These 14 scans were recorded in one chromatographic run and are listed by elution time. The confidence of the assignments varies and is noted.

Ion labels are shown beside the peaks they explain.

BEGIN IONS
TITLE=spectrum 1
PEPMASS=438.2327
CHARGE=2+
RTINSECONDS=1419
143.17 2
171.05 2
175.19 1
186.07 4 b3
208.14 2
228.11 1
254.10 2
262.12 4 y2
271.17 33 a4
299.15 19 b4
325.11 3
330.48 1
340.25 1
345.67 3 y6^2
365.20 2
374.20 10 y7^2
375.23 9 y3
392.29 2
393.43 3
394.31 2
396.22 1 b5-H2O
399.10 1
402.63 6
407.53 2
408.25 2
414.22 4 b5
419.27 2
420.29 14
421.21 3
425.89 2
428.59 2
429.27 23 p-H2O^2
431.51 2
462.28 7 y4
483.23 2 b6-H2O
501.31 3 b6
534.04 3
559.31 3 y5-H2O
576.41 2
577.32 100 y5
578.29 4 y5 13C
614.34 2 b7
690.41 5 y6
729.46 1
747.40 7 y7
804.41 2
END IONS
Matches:
1) AGGLN[Deamidated]SLSR 0.99
Mods: deamidation on N5

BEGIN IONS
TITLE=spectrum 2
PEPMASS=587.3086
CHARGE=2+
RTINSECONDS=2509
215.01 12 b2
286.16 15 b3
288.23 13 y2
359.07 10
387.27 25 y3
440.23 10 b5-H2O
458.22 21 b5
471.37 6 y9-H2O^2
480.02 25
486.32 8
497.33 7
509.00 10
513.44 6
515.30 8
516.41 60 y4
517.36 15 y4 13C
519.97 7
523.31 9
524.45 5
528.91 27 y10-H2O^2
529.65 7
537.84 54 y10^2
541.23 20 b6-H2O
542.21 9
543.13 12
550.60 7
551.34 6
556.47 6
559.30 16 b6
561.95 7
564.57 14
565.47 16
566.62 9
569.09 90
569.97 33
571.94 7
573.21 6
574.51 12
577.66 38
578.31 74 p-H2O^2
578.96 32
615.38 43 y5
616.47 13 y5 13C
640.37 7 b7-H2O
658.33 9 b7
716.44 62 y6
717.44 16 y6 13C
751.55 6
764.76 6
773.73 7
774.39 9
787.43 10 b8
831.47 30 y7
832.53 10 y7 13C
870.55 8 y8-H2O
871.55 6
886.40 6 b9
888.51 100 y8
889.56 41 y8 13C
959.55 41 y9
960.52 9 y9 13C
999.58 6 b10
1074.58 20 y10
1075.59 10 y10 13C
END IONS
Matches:
1) VN[Deamidated]AGDTVEVLR 0.99
Mods: deamidation on N2
From protein: Large ribosomal subunit protein uL24 (rpl24, A0A558GB52)
Location: 43-53

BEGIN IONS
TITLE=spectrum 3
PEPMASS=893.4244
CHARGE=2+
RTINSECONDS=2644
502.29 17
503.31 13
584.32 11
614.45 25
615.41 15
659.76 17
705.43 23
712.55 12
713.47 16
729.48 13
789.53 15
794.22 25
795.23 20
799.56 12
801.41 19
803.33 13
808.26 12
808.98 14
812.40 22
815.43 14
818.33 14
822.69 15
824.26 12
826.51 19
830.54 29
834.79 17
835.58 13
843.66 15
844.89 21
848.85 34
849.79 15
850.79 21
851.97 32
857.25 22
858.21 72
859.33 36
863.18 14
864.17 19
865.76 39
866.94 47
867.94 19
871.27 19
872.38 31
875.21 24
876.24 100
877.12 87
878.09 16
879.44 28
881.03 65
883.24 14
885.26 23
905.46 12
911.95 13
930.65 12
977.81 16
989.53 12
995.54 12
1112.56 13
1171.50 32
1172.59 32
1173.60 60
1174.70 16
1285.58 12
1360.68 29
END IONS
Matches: unknown

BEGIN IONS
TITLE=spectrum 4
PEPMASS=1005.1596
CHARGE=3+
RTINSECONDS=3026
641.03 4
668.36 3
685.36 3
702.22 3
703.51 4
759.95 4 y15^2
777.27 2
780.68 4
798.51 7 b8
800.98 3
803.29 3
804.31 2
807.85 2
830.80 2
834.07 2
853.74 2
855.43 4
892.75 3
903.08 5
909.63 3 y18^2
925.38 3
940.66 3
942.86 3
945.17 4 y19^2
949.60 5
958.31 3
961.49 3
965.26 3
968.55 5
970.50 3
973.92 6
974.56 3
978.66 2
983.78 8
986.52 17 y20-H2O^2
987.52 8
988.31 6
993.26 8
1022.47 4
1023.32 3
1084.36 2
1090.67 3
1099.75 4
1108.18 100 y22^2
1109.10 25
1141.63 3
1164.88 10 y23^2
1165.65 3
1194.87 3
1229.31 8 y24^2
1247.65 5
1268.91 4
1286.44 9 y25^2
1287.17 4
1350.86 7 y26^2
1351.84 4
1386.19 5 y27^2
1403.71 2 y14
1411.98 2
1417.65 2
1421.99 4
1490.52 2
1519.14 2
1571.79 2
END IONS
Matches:
1) VAAAENEIPQTADALDGEYVRPGGSGAPTR via the M+1 peak 0.90
Mods: none
From protein: Cobaltochelatase subunit CobN (cobN, A0A8T5CIJ4)
Location: 836-865

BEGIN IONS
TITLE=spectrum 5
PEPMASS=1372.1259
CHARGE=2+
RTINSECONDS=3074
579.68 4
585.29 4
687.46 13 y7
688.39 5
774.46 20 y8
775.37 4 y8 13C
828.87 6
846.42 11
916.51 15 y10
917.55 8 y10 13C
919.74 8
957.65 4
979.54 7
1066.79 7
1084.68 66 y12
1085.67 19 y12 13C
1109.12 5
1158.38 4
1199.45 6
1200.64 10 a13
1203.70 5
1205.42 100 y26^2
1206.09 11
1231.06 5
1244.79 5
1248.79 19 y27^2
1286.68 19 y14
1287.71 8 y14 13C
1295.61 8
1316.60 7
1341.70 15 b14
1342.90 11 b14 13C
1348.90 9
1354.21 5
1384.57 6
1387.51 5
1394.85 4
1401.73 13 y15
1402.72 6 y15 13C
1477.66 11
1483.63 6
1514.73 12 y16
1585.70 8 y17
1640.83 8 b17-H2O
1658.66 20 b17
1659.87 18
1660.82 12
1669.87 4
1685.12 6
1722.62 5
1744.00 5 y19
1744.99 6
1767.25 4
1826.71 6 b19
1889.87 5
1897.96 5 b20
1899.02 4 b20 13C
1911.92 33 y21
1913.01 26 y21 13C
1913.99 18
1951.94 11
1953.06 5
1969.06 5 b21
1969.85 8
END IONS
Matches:
1) MDSPPSTDPAASALDSDPAAASPSASGLR via the M+1 peak 0.40
2) other 0.60

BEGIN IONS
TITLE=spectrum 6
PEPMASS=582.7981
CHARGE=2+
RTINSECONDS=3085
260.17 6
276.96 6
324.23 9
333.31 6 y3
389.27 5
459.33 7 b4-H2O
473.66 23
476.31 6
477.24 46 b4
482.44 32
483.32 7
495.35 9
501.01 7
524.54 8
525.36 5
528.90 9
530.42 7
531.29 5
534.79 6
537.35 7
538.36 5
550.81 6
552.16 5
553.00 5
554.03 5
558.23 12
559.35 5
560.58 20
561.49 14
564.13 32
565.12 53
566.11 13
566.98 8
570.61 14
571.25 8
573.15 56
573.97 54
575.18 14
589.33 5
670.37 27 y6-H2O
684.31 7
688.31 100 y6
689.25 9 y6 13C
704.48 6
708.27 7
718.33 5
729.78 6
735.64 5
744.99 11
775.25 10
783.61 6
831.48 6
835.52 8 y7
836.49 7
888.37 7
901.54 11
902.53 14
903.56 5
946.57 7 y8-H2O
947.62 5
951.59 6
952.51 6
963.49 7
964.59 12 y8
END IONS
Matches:
1) AEQ[Deamidated]FIELASR 0.45
2) AEQFIELASR via the M+1 peak 0.40
From protein: Archaemetzincin (amzA, A0A6C0UPD5)
Location: 53-62

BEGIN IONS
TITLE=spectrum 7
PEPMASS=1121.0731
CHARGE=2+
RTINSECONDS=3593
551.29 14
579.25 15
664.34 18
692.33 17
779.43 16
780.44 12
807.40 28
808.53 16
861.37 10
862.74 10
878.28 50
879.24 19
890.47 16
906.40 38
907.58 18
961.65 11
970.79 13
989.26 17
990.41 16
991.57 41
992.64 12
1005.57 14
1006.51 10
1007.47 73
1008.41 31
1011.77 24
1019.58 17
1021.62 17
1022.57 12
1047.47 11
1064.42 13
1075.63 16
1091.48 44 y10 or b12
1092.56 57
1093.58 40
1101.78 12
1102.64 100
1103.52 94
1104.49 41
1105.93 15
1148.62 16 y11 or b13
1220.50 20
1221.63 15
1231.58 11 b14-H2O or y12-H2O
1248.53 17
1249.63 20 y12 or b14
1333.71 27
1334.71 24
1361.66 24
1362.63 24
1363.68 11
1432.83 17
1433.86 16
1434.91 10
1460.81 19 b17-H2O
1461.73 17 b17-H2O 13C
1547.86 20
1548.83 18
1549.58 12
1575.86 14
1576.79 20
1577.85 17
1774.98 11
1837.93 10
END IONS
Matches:
1) SYSVVVIGGGATGTGTARDLAMR via the M+2 peak 0.50
2) other 0.50

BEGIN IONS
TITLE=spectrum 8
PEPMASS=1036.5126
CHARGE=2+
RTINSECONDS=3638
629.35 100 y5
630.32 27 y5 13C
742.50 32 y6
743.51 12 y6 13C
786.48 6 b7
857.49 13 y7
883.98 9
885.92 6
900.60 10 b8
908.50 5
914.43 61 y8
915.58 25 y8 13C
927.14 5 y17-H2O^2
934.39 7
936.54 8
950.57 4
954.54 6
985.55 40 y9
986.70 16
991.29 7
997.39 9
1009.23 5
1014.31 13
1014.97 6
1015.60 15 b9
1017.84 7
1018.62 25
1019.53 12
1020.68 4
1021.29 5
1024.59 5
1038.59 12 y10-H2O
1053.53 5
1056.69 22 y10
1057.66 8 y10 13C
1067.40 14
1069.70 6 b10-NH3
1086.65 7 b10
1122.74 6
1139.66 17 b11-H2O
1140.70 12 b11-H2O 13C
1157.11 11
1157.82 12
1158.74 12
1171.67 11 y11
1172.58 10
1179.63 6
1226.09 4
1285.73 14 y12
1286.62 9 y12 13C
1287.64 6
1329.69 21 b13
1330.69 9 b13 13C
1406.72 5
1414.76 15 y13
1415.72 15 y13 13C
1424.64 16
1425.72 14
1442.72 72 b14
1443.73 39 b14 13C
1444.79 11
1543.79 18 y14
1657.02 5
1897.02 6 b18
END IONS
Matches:
1) VTTILEENDAAGDLPEDLR via the M+1 peak 0.99
Mods: none
From protein: Small ribosomal subunit protein uS15 (rps15, A0A558GB96)
Location: 75-93

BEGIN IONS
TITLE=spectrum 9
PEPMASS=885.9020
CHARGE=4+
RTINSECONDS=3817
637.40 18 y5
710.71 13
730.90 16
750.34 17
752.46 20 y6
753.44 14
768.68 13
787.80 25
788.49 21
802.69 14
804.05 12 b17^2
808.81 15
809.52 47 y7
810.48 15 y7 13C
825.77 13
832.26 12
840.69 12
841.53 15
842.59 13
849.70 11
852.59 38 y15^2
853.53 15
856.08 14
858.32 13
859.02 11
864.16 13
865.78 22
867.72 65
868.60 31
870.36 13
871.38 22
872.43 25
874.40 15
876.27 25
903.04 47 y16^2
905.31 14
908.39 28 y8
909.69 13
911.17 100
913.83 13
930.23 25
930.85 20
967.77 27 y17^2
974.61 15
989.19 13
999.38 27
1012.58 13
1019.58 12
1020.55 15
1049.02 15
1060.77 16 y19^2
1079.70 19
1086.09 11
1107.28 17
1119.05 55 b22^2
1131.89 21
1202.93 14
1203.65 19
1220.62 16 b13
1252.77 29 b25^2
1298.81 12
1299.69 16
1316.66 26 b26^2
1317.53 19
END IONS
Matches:
1) DGLGGASFASEDLAEDAETEDRPAVQVGDPYTEK via the M+1 peak 0.70
2) DGLGGASFASEDLAEDAETEDRPAVQ[Deamidated]VGDPYTEK 0.15
3) other 0.15
From protein: Phosphoribosylformylglycinamidine synthase subunit PurL (purL, A0A558GFG7)
Location: 201-234

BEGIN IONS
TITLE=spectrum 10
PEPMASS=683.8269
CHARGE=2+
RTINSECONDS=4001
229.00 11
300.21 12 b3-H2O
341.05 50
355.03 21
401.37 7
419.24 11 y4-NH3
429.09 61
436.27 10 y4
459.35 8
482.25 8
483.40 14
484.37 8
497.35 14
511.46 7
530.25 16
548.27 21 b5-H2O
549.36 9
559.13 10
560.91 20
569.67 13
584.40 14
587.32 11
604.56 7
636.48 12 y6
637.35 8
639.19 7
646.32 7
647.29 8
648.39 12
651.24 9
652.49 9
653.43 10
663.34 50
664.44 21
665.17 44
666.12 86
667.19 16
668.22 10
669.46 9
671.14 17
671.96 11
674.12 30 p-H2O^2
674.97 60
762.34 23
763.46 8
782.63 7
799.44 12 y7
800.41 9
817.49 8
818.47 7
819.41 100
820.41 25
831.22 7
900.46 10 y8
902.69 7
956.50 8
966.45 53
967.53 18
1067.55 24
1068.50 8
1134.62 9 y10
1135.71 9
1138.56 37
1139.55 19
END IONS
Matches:
1) TESFTYSLGFGR via the M+2 peak 0.75
2) other 0.25

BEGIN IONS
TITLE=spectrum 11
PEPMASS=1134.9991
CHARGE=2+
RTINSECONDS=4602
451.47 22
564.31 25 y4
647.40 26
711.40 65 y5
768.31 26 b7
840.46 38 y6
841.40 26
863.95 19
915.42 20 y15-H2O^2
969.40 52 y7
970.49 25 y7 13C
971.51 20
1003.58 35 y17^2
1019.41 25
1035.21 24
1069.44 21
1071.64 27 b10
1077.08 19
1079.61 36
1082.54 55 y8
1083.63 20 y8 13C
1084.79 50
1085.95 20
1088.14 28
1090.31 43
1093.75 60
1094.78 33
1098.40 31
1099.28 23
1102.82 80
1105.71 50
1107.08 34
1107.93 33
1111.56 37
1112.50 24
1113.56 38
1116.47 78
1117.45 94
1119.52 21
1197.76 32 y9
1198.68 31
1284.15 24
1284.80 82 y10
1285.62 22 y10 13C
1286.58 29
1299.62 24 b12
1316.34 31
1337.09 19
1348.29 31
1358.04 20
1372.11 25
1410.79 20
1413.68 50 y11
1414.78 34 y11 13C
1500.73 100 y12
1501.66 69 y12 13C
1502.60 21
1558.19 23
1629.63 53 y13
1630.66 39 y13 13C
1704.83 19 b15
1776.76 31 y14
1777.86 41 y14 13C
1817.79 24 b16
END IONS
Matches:
1) VYGTAFESESDLEEFLEM[Oxidation]R via the M+1 peak 0.90
Mods: oxidation on M18
From protein: Threonine--tRNA ligase (thrS, A0A8T5CEY6)
Location: 217-235

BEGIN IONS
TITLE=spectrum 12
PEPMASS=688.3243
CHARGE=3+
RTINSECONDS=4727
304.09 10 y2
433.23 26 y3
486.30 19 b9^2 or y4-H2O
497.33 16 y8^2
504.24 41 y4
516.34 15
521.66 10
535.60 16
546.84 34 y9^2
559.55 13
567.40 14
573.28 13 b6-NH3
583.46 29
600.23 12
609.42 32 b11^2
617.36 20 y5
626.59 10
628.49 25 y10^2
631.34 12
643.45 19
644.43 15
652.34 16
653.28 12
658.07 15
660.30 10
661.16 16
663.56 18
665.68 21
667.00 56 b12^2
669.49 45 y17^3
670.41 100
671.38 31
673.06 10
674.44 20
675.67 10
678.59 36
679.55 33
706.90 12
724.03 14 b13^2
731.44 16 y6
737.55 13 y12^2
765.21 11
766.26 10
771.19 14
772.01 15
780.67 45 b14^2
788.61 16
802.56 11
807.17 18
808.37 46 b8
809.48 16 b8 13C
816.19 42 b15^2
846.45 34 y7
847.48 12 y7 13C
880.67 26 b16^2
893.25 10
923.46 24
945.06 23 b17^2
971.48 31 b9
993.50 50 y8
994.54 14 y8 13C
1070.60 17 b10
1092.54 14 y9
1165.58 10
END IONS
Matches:
1) GK[Methyl]GGFEFAYVM[Oxidation]DNLAEER 0.45
2) GKGGFE[Methyl]FAYVM[Oxidation]DNLAEER 0.40
3) other 0.15
These differ only in where the modification sits.

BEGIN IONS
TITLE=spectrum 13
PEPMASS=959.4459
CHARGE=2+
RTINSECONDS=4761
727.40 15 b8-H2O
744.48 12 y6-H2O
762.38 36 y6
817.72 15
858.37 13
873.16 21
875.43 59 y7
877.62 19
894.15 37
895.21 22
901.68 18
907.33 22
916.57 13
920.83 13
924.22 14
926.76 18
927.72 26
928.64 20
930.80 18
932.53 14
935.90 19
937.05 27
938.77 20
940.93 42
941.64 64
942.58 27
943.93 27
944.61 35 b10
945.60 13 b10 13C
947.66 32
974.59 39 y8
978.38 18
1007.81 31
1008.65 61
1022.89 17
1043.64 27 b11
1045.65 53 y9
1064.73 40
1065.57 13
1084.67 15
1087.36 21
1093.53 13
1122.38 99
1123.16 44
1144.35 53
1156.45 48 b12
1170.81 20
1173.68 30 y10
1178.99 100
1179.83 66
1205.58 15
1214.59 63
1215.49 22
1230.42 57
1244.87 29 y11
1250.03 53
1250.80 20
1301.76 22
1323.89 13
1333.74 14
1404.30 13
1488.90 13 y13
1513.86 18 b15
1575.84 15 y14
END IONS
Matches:
1) DGGLSDEAQAVIDEIEEK 0.99
Mods: none
From protein: Glutamine synthetase (glnA, P43386)
Location: 9-26

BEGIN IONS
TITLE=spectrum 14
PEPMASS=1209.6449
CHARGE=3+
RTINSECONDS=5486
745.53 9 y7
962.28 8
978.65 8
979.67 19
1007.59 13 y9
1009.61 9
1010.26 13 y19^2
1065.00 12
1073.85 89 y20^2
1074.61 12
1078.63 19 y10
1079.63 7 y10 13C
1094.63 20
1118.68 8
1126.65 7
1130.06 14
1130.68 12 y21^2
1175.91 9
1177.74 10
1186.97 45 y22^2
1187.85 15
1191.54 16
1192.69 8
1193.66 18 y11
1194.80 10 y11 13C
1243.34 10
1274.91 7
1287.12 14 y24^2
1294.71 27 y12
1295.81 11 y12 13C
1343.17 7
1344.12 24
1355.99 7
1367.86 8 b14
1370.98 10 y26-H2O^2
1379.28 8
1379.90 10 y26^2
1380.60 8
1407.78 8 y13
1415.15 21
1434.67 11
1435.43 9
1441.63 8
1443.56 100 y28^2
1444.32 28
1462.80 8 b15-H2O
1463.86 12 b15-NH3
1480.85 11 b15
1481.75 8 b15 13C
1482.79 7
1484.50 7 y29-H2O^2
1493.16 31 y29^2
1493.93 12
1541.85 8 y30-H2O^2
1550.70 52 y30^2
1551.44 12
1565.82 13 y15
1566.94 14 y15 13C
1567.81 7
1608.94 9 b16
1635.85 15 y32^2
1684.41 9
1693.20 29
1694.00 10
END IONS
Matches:
1) LQDGIDVGAANSILIKPN[Deamidated]QIGTLTDAFDAVELASR 0.65
2) LQDGIDVGAANSILIKPNQ[Deamidated]IGTLTDAFDAVELASR 0.15
3) LQDGIDVGAANSILIKPNQIGTLTDAFDAVELASR via the M+1 peak 0.05
Deamidation and a 13C precursor both add about 1 Da.

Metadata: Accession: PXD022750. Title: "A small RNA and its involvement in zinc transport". Species of origin: Haloferax volcanii. Experimental condition: strain: H66; genotype: wild type; material: cells; extract: cytosolic fraction; medium: Hv-Ca medium with uracil; time: exponential phase (OD650 0.6-0.74). The peptides come from proteins digested with trypsin. The instrument was LTQ Orbitrap Velos, and the fragmentation method was CID. Low-resolution MS/MS; allow 0.5 m/z on fragment masses.